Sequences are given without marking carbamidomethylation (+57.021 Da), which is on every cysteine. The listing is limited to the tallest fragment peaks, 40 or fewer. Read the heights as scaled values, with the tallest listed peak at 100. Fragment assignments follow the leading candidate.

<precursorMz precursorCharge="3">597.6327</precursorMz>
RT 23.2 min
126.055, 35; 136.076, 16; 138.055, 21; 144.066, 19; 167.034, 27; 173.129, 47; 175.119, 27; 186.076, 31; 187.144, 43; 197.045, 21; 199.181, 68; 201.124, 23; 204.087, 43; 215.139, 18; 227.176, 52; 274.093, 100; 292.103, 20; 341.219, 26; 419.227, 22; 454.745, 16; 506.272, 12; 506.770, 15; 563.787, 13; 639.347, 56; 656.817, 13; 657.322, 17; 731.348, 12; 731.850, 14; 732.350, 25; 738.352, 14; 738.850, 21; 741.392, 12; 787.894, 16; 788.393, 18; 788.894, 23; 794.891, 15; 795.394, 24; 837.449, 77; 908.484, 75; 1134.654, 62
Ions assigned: 341.219 = y3 | 639.347 = y6 | 837.449 = y8 | 419.227 = y8(2+) | 908.484 = y9 | 454.745 = y9(2+) | 227.176 = b2 | 199.181 = a2 | 138.055 = HexNAc fragment oxonium | 144.066 = HexNAc fragment oxonium | 186.076 = HexNAc-H2O oxonium | 204.087 = HexNAc oxonium | 274.093 = NeuAc-H2O oxonium | 292.103 = NeuAc oxonium | 1134.654 = Y0
Best candidate: IIAPTPNSPPK with O-linked sugar of composition HexNAc1Hex1NeuAc1 (+656.228 Da) (unlocalised), high
Observed mass: 1789.876 Da

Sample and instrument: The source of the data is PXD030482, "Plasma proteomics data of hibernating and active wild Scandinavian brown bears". Species: Ursus arctos arctos. Sample conditions: material: blood plasma (EDTA); extract: 50K MWCO filter permeate. The sample was digested using trypsin. Fragment spectra were generated by HCD and measured on Q Exactive HF.